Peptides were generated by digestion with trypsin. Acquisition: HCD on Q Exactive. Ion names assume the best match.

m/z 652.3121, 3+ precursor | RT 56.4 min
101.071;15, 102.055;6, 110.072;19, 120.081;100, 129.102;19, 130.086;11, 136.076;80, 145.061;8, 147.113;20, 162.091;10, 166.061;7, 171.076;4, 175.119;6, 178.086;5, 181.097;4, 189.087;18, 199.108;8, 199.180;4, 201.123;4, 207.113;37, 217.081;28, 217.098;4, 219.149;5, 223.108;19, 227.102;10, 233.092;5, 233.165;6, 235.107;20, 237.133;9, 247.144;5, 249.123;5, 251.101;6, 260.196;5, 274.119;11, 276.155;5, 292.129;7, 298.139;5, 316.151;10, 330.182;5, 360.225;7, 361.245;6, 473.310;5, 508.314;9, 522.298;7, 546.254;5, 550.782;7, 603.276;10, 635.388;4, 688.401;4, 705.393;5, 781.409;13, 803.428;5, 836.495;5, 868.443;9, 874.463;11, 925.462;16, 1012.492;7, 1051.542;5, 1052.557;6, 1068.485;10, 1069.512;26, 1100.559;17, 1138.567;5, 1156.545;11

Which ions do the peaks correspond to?
y(1) +K (147.113), y(3) +NV (360.225), y(4) +L (473.310), y(6) +NT (688.401), y(7) +D (803.428), y(8) +A (874.463), y(10) +PE (1100.559), y(10)²⁺ (550.782), b(2) +SE (217.081), b(3) +V (316.151), y(1)-H2O (129.102), y(1)-NH3 (130.086), y(16)-H2O²⁺ (925.462), b(3)-H2O (298.139), b(5)-H2O (546.254), a(2) (189.087), internal PE-CO (199.108), internal VF-CO (219.149), internal PE (227.102), internal VF (247.144), internal FT (249.123), internal YQ (292.129), imm Q (101.071), imm E (102.055), imm F (120.081), imm Y (136.076)

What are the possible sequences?
SEVFTYQPEADNTLNVK (prob. 0.90)

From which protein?
Nucleolar protein 58 (nop5, Q9VM69), residues 424 to 440 (other genes whose proteins hold it: 1).

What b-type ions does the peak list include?
b2 and b3.

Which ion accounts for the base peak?
Peak m/z 120.081 -> imm F: the immonium ion of phenylalanine.